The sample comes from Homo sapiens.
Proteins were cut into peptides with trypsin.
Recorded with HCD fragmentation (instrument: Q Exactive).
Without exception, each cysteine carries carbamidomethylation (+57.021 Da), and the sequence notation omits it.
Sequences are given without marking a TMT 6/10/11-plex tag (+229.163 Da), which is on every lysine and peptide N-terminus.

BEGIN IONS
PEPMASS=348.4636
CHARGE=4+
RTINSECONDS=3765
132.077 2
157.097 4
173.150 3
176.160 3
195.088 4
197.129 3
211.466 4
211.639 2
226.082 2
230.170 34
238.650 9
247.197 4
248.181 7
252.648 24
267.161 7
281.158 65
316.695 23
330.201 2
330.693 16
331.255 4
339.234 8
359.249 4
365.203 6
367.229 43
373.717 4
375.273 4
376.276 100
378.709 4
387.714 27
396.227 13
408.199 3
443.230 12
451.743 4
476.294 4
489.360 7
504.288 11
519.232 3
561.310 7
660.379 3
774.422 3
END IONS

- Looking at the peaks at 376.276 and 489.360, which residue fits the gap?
  The distance between the peaks is 113.084, which fits the residue mass of leucine or isoleucine (L/I), 113.084.

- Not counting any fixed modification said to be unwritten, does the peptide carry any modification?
  No modification to report.

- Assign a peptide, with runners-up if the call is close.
  HHGVNQLK
Confidence: 99%

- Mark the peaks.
  y1 376.276 | b3++ 281.158 | b1 367.229 | cleaved tag 230.170 | b5++ 387.714 | b2++ 252.648 | b4++ 330.693 | b6-NH3++ 443.230 | b2 504.288 | a1 339.234 | b3 561.310 | y2 489.360 | internal-GV 157.097 | b6++ 451.743 | internal-HG 195.088 | a2 476.294 | b5-H2O++ 378.709 | y1-NH3 359.249 | b5 774.422 | internal-HGVN 408.199 | b4 660.379

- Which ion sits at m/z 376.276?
  The m/z 376.276 peak is y1, meaning the last residue (K), charge 1+.

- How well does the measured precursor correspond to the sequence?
  Theoretical m/z 348.4634; mass error +0.5 ppm.